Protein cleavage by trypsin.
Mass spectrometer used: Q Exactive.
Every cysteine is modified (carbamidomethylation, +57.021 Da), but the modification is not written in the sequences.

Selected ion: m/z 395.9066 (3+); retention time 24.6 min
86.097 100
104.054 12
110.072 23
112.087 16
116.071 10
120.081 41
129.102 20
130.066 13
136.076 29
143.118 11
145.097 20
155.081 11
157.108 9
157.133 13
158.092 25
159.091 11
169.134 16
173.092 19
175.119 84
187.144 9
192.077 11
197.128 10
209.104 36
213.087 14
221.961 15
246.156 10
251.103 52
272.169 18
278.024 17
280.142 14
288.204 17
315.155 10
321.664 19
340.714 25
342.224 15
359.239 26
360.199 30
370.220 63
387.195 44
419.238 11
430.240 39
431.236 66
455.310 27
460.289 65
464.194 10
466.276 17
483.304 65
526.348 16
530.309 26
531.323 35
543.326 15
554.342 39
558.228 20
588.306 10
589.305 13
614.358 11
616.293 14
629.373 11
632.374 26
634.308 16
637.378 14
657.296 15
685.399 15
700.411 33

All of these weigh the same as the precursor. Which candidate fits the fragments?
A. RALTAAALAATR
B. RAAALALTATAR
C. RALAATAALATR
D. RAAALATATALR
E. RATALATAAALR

Select D (RAAALATATALR). Match counts for b and y ions: 2 for A, 6 for B, 4 for C, 9 for D and 4 for E.

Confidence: firm, 99%
Peak identities:
y(1): 175.119
y(2): 288.204
y(3): 359.239
y(4): 460.289
y(5): 531.323
y(6): 632.374
b(4): 370.220
b(5): 483.304
b(6): 554.342
y(1)-H2O: 157.108
y(1)-NH3: 158.092
y(6)-H2O: 614.358
y(7)-H2O: 685.399
b(5)-NH3: 466.276
b(7)-H2O: 637.378
a(4): 342.224
a(5): 455.310
a(6): 526.348
imm. L/I: 86.097
imm. R-NH3: 112.087
Likely also present: DYAHAVVANAR (3+), giving y(2) 246.156, y(3) 360.199, y(4) 431.236, y(5) 530.309, b(5) 558.228, y(6) 629.373, b(6) 657.296, y(7) 700.411